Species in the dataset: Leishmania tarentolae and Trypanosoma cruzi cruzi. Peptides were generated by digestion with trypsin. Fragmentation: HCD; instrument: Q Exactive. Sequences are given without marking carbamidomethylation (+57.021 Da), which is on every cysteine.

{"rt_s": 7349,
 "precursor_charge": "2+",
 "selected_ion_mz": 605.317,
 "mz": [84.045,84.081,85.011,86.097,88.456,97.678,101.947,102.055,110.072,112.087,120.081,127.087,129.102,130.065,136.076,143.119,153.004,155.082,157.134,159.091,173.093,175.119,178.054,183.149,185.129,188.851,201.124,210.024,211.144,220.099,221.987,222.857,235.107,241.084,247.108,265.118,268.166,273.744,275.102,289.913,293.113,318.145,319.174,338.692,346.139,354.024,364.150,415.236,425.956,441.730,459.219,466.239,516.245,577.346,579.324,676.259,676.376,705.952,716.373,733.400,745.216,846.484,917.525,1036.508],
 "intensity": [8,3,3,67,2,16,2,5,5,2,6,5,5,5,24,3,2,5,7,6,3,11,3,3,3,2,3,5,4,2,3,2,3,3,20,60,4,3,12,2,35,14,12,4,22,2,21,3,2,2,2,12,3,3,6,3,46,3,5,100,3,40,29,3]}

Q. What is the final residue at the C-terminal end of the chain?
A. Arginine (R).

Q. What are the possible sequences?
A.
1) EYALGPLFGSR	99%

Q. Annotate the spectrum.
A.
733.400 → y7
86.097 → imm. L/I
265.118 → a2
676.376 → y6
846.484 → y8
293.113 → b2
917.525 → y9
136.076 → imm. Y
346.139 → b3-18
364.150 → b3
319.174 → y3
466.239 → y4
275.102 → b2-18
175.119 → y1
84.045 → imm. E-18
157.134 → internal AL-28
120.081 → imm. F
579.324 → y5
716.373 → y7-17
102.055 → a1
155.082 → internal GP
127.087 → internal GP-28
338.692 → y6^2+
268.166 → internal LGP
211.144 → internal PL
185.129 → internal AL
183.149 → internal PL-28
235.107 → internal YA
516.245 → b5-18
415.236 → y8-17^2+
459.219 → b4-18
112.087 → imm. R-17